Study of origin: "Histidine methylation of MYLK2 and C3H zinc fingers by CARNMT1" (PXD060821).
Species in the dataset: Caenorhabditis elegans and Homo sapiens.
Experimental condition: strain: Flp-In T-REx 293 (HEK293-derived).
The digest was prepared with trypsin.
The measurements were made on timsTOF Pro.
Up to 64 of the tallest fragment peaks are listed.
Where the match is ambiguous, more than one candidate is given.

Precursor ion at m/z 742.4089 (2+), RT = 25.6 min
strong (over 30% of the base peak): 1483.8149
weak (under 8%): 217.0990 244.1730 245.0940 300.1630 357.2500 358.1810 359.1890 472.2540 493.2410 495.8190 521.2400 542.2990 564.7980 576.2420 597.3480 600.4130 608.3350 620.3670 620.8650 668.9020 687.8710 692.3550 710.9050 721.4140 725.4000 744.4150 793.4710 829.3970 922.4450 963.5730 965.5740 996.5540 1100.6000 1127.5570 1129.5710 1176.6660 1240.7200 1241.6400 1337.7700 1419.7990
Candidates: {"M[Oxidation]PLYGLHLWLPK": "90%"}
Modified residues: oxidation on M1
Molecular formula: C73H110N16O15S
Theoretical neutral mass: 1482.8057 Da
Mass error: -1.7 ppm
Bond coverage: 6 of 11
Species: Homo sapiens
Precursor neutral mass: 1482.803 Da
Peak assignments: 217.0990: a2, 245.0940: b2, 357.2500: y3, 358.1810: b3, 521.2400: b4, 620.3670: y10²⁺, 668.9020: y11²⁺, 793.4710: y6, 963.5730: y8, 1127.5570: b9, 1483.8149: p